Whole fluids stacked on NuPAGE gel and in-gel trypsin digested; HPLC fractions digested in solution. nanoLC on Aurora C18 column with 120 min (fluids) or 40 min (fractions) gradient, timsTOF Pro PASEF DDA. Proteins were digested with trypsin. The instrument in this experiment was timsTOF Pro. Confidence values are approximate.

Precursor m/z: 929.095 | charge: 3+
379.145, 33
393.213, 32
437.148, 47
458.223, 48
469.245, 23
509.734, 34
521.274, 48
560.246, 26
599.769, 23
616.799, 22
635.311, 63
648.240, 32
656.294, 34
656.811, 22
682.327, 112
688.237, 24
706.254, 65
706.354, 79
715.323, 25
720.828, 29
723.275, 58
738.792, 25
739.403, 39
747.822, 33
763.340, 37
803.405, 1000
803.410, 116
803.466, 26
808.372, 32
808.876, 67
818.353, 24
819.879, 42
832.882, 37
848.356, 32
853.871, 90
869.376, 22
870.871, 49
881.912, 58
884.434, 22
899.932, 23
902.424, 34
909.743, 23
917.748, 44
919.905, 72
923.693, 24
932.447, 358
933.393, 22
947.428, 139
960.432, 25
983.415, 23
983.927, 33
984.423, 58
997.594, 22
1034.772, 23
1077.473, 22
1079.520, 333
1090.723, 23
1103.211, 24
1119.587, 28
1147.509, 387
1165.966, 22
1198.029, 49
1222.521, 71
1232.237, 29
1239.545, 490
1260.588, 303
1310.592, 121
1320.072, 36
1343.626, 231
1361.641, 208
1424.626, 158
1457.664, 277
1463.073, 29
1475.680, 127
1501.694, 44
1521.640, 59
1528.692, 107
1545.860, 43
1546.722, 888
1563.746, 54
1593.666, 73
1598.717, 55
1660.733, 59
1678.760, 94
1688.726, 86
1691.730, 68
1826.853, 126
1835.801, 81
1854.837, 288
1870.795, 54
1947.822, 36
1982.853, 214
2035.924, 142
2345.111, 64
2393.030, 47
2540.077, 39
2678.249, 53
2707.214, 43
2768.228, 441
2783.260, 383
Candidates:
1. AYHEM(ox)LSVAEITNAC(cam)FEPANQM(ox)VK (99%)
Modifications: oxidation on M5, carbamidomethylation on C15 and oxidation on M22; Chemical formula: C119H185N31O40S3; Matched intensity: 54%; Cleavages seen: 18 of 23; Precursor neutral mass: 2784.263 Da
Peak assignments: int. AC(cam)F (379.145); y3 (393.213); int. C(cam)FE (437.148); int. EITN (458.223); b9++ (509.734); y4 (521.274); y5 (635.311); b5 (648.240); y6 (706.354); y7-CH4SO (739.403); y13++ (763.340); y7 (803.410); y14++ (819.879); b7 (848.356); b15++ (853.871); y8 (932.447); b8 (947.428); b17-NH3++ (983.415); y9 (1079.520); b10 (1147.509); y10-NH3 (1222.521); y10 (1239.545); b11 (1260.588); y11 (1310.592); b23++ (1320.072); b12-H2O (1343.626); b12 (1361.641); y12 (1424.626); b13-H2O (1457.664); b13 (1475.680); b14-H2O (1528.692); b14 (1546.722); b15-H2O (1688.726); b16-H2O (1835.801); b17 (1982.853); b21 (2393.030); b22 (2540.077)